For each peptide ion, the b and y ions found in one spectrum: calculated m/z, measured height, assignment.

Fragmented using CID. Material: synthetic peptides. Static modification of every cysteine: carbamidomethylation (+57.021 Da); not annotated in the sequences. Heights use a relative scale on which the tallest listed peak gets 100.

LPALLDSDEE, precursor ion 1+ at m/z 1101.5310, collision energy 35
395.27	21	b4
479.16	2	y4
508.35	26	b5
594.19	4	y5
623.38	47	b6
707.27	15	y6
710.41	13	b7
820.36	24	y7
825.44	95	b8
891.39	9	y8
954.48	100	b9
988.45	22	y9

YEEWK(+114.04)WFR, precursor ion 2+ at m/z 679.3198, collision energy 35
293.11	44	b2
322.19	38	y2
375.71	10	y4++
422.16	32	b3
468.75	9	y5++
508.27	100	y3
518.73	5	b6++
533.27	19	y6++
592.26	9	b7++
597.79	6	y7++
608.24	30	b4
750.40	74	y4
850.37	49	b5
936.48	69	y5
1036.45	25	b6
1065.53	76	y6
1183.52	33	b7
1194.57	3	y7

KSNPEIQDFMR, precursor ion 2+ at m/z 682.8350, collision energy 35
216.13	2	b2
306.16	4	y2
330.18	6	b3
399.21	2	b7++
405.20	1	y6++
453.23	48	y3
469.72	3	y7++
518.25	24	y8++
530.26	1	b9++
556.27	4	b5
568.25	14	y4
575.27	6	y9++
595.78	2	b10++
618.79	10	y10++
669.36	6	b6
696.31	24	y5
797.42	3	b7
809.40	28	y6
912.44	37	b8
938.44	8	y7
1035.49	100	y8
1059.51	3	b9
1149.54	27	y9
1190.55	5	b10
1236.57	49	y10

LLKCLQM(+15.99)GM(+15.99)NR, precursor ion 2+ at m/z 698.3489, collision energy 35
493.22	20	y4
515.30	20	b4
521.22	7	y8++
554.27	27	b9++
585.26	100	y9++
611.29	13	b10++
628.39	13	b5
640.25	33	y5
641.81	27	y10++
756.44	13	b6
768.31	20	y6
881.40	20	y7
903.48	13	b7
1041.43	60	y8

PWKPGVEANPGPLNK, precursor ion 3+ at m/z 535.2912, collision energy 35
187.62	1	y3++
255.15	1	b4++
261.16	5	y2
284.14	12	b2
313.19	25	y6++
333.19	7	b6++
370.21	7	y7++
374.24	2	y3
397.71	6	b7++
405.73	2	y8++
412.23	8	b3
433.23	21	b8++
470.25	4	y9++
471.29	14	y4
490.25	33	b9++
509.29	6	b4
519.78	5	y10++
528.31	13	y5
548.29	1	y11++
566.31	3	b5
567.29	5	b11++
596.82	18	y12++
615.82	3	b12++
625.37	100	y6
660.87	18	y13++
665.38	6	b6
672.36	4	b13++
729.38	9	b14++
739.41	15	y7
753.91	24	y14++
794.42	6	b7
810.45	9	y8
865.46	6	b8
939.49	3	y9
979.50	9	b9
1192.63	2	y12

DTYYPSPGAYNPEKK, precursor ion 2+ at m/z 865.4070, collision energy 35
275.21	2	y2
380.15	8	b3
501.30	6	y4
502.26	9	y9++
543.21	6	b4
545.78	2	y10++
594.31	21	y11++
615.35	3	y5
675.84	21	y12++
727.29	2	b6
757.37	7	y13++
778.41	4	y6
807.89	22	y14++
849.45	2	y7
906.47	2	y8
1003.52	25	y9
1090.55	6	y10
1115.47	1	b10
1187.61	100	y11
1229.51	4	b11
1350.67	4	y12
1455.61	2	b13

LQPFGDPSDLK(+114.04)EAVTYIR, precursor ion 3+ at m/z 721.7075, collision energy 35
242.15	4	b2
753.40	1	y12++
839.43	1	y14++
961.49	100	y16++

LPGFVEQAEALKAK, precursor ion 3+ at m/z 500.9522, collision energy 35
211.14	7	b2
265.69	3	y5++
346.24	3	y3
365.73	7	y7++
429.76	7	y8++
459.33	10	y4
514.30	7	b5
530.37	27	y5
543.81	17	y10++
617.35	10	y11++
643.34	10	b6
645.86	83	y12++
659.41	17	y6
694.38	100	y13++
730.45	10	y7
771.40	10	b7
842.44	7	b8

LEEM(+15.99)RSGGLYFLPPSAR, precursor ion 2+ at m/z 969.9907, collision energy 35
372.18	1	b3
430.24	3	y4
495.24	3	b9++
527.29	63	y5
632.84	1	y12++
640.38	13	y6
650.31	2	b11++
675.31	7	b5
706.85	3	b12++
710.89	7	y13++
755.37	2	b13++
762.35	10	b6
784.41	61	y14++
787.45	8	y7
803.90	2	b14++
819.37	4	b7
847.42	7	b15++
848.93	100	y15++
876.39	6	b8
882.93	3	b16++
913.45	8	y16++
950.51	27	y8
989.47	2	b9
1063.59	4	y9
1120.61	7	y10
1152.54	3	b10
1177.64	16	y11
1264.67	22	y12
1299.60	8	b11
1412.69	42	b12
1509.74	3	b13
1567.80	2	y14
1696.85	1	y15
1764.86	10	b16

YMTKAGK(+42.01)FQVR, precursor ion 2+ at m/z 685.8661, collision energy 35
274.19	4	y2
295.11	6	b2
298.15	4	b5++
388.72	3	y6++
396.16	7	b3
402.25	6	y3
411.71	2	b7++
424.24	2	y7++
488.29	21	y8++
524.25	6	b4
538.81	68	y9++
549.31	20	y4
595.29	22	b5
598.81	2	b10++
604.33	12	y10++
652.31	5	b6
719.42	8	y5
776.44	80	y6
822.42	8	b7
847.48	100	y7
969.49	4	b8
975.57	17	y8
1076.62	19	y9
1097.54	3	b9
1196.61	8	b10